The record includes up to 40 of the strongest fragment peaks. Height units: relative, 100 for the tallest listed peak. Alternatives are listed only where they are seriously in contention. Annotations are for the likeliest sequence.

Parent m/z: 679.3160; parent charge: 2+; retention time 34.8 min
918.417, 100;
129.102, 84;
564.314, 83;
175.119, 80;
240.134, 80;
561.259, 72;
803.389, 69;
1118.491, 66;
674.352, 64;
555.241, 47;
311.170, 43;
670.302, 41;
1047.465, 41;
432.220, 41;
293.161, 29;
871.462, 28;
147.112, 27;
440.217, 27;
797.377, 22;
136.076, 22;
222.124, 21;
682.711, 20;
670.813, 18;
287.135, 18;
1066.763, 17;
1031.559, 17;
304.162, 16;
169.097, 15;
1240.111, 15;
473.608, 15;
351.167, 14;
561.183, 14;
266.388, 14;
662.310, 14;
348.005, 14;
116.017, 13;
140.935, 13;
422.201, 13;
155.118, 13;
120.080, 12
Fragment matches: y1 = 175.119; b2-H2O = 222.124; b2 = 240.134; y2-NH3 = 287.135; b3-H2O = 293.161; y2 = 304.162; b3 = 311.170; b4-H2O = 422.201; y3 = 432.220; b4 = 440.217; b5 = 555.241; y4 = 561.259; prec-H2O++ = 670.302; prec-NH3++ = 670.813; y5 = 674.352; b7 = 797.377; y6 = 803.389; y7 = 918.417; y8 = 1047.465; y9 = 1118.491
Proposed sequence: [Gln->pyro-Glu]-QKAEDEIEQER
Confidence: 99%
Modified residues: cyclisation to pyroglutamate on the N-terminus | Molecular formula: C55H88N16O24 | Monoisotopic mass: 1356.6157 Da | Order not shown by the fragments: Q1-K2

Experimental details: Sample organism: Marchantia polymorpha. Sample details: run type: fraction series; material: thallus with rhizoids; pooled conditions: Tak-1, Tak-2, Mpfer-1, Mpmri-1; extract: strong cation exchange fractionation; fraction: SCX fraction 5. Digestion protease: trypsin. The fragmentation method was HCD, and the measurements were made on Q Exactive Plus.